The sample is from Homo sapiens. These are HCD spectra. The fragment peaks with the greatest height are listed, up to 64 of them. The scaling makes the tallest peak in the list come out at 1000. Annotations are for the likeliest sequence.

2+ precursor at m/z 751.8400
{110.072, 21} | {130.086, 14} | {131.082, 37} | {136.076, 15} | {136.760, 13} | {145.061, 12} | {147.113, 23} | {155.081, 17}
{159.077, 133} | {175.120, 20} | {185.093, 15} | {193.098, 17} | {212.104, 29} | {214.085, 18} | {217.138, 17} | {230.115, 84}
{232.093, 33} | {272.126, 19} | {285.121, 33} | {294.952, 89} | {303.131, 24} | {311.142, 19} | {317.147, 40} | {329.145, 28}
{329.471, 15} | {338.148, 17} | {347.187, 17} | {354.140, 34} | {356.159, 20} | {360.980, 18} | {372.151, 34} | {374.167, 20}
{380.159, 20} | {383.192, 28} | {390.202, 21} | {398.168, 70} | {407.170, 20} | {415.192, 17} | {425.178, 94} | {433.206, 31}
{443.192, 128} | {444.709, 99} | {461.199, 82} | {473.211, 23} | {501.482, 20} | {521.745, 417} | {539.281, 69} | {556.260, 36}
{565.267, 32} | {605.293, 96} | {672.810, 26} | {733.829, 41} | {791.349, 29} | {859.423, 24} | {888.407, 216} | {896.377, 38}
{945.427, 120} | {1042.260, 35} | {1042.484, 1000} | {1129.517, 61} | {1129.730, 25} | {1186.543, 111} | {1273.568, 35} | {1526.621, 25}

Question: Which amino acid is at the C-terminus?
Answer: Lysine, K.

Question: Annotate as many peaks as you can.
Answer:
m/z 147.113: y_1
m/z 390.202: y_4
m/z 605.293: y_7
m/z 791.349: y_9
m/z 888.407: y_10
m/z 444.709: y_10^2
m/z 945.427: y_11
m/z 473.211: y_11^2
m/z 1042.484: y_12
m/z 521.745: y_12^2
m/z 1129.517: y_13
m/z 565.267: y_13^2
m/z 1186.543: y_14
m/z 1273.568: y_15
m/z 672.810: y_16^2
m/z 159.077: b_2
m/z 230.115: b_3
m/z 317.147: b_4
m/z 374.167: b_5
m/z 461.199: b_6
m/z 130.086: y_1-NH3
m/z 556.260: y_13-H2O^2
m/z 212.104: b_3-H2O
m/z 356.159: b_5-H2O
m/z 443.192: b_6-H2O
m/z 131.082: a_2
m/z 433.206: a_6
m/z 145.061: SG internal
m/z 155.081: PG internal
m/z 185.093: SP internal
m/z 214.085: SGS-H2O internal
m/z 232.093: SGS internal
m/z 303.131: ASGS internal
m/z 329.145: SGSP internal

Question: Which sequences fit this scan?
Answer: SAASGSPGPGEGSAGGEK (confidence 0.99)

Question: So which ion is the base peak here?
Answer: The peak at m/z 1042.484 is y_12: the last 12 residues (PGPGEGSAGGEK), charge 1+.

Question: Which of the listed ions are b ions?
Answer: b2, b3, b4, b5 and b6.